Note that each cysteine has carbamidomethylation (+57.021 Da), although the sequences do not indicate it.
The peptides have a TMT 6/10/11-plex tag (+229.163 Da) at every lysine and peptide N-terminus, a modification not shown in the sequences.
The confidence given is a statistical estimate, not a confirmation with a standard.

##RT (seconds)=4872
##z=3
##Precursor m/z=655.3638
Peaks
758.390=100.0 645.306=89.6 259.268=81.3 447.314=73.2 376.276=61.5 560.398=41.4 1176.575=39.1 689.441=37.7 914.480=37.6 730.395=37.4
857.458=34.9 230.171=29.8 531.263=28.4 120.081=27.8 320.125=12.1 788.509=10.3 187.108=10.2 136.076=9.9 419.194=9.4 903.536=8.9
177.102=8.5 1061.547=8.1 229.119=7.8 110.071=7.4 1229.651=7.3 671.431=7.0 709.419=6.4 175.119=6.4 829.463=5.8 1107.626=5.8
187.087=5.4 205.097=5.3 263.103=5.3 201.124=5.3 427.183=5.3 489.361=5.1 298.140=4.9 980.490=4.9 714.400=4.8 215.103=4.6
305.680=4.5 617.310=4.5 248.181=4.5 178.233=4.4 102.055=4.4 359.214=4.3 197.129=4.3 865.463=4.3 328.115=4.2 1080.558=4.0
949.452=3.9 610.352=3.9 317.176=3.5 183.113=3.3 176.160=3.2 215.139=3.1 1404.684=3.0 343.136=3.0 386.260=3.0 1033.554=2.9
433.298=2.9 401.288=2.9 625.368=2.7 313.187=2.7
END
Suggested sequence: EGDNIVGFDVELAK
Reliability: confident
Formula: C82[13C]8H144N18[15N]2O28
Monoisotopic mass: 1963.0668 Da
Share of listed intensity explained: 78%
Cleavages seen: 12 of 13
Species: Bacillus subtilis
Observed mass: 1963.070 Da
Order not fixed by the main ion series: G2-D3
Annotation: 102.055 imm E, 120.081 imm F, 177.102 internal-GF-CO, 187.108 internal-DV-CO, 201.124 internal-VE-CO, 205.097 internal-GF, 215.103 internal-DV, 229.119 internal-VE, 230.171 intact tag, 263.103 internal-FD, 320.125 internal-GFD, 359.214 b_1+, 376.276 y_1+, 419.194 internal-VGFD, 447.314 y_2+, 531.263 b_3+, 560.398 y_3+, 617.310 a_4+, 645.306 b_4+, 671.431 y_4-H2O+, 689.441 y_4+, 730.395 a_5+, 758.390 b_5+, 788.509 y_5+, 829.463 a_6+, 857.458 b_6+, 903.536 y_6+, 914.480 b_7+, 1033.554 a_8+, 1061.547 b_8+, 1107.626 y_8+, 1176.575 b_9+, 1404.684 b_11+

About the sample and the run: This sample is of Bacillus subtilis PY79 origin. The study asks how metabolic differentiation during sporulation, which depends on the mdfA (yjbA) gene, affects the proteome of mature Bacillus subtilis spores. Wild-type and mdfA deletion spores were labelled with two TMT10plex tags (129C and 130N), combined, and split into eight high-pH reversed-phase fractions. The sample: strain: PY79; material: mature spores; extract: high pH reversed-phase peptide fraction; fraction: 2. Proteins were subjected to digestion with trypsin. Mass spectrometer used: Orbitrap Fusion.